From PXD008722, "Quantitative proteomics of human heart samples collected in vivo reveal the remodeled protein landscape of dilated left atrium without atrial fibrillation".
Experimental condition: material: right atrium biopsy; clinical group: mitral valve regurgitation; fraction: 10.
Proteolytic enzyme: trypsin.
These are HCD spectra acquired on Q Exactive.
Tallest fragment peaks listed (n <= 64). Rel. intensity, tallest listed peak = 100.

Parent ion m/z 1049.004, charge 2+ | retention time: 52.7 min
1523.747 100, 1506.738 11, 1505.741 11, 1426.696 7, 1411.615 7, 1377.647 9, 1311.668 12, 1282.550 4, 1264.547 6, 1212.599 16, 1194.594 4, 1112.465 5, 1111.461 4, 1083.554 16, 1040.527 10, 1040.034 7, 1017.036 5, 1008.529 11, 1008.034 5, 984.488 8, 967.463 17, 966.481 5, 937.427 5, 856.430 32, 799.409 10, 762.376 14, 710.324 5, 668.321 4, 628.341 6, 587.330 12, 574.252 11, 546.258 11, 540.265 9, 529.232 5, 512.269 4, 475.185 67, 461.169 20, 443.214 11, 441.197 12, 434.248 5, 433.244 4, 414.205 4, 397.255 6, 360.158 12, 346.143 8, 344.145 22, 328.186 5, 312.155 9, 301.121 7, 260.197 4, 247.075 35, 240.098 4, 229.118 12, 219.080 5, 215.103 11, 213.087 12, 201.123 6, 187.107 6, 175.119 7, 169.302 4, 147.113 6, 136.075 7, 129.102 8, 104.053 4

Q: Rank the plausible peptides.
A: MDIDVPDVEVQGPDW[Trp->Kynurenin]HLK
Confidence in the match: 90%
Other possibilities: nothing close

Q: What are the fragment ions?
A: 1523.747 y13; 475.185 b4; 247.075 b2; 856.430 y7; 344.145 internal-DID; 967.463 y8-17; 1083.554 y9; 1212.599 y10; 762.376 y13(2+); 441.197 internal-PDVE; 213.087 internal-PD; 360.158 b3; 587.330 y4; 229.118 internal-DI; 1311.668 y11; 1506.738 y13-18 13C; 546.258 a5; 574.252 b5; 215.103 internal-DV; 1505.741 y13-18; 443.214 internal-DIDV; 799.409 y6; 540.265 internal-PDVEV; 312.155 internal-DVP; 984.488 y8; 129.102 y1-18; 1426.696 y12; 397.255 y3; 201.123 internal-DI-28; 147.113 y1; 187.107 internal-DV-28; 966.481 y8-18; 219.080 a2; 328.186 internal-IDV; 668.321 internal-PDVEVQ; 104.053 imm. M; 1194.594 y10-18; 260.197 y2